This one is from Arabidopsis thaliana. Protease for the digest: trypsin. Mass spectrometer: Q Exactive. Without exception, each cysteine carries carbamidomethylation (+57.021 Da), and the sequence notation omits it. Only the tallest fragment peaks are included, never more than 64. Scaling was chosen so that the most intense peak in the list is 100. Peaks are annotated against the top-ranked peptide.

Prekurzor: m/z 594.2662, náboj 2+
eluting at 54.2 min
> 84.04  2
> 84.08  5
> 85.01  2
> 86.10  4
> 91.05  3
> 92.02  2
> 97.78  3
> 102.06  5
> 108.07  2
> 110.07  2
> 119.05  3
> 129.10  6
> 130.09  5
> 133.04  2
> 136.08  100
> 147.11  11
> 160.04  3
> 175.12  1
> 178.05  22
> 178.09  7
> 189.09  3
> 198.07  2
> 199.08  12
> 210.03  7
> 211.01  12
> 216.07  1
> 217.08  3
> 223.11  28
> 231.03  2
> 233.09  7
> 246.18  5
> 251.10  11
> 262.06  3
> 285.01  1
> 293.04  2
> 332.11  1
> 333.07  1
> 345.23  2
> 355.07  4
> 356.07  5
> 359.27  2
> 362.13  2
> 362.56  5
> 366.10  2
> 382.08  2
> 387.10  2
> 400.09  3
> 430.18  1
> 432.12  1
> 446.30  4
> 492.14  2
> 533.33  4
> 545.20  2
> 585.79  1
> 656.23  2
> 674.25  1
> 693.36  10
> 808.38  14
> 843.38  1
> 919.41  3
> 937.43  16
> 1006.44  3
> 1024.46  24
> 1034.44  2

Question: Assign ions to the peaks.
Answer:
147.11: y1
246.18: y2
359.27: y3
446.30: y4
533.33: y5
693.36: y6
808.38: y7
937.43: y8
1024.46: y9
251.10: b2
129.10: y1-H2O
130.09: y1-NH3
919.41: y8-H2O
233.09: b2-H2O
362.13: b3-H2O
223.11: a2
189.09: int SE-CO
217.08: int SE
332.11: int SED
492.14: int SEDC
84.04: Imm-E-H2O
84.08: Imm-K-NH3
86.10: Imm-L/I
102.06: Imm-E
133.04: Imm-C(cam)
136.08: Imm-Y

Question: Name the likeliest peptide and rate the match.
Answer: YSEDCSSLVK [secure]

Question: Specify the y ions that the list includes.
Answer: y1, y2, y3, y4, y5, y6, y7, y8 and y9.

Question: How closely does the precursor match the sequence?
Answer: Calc. m/z 594.2661, error +0.2 ppm.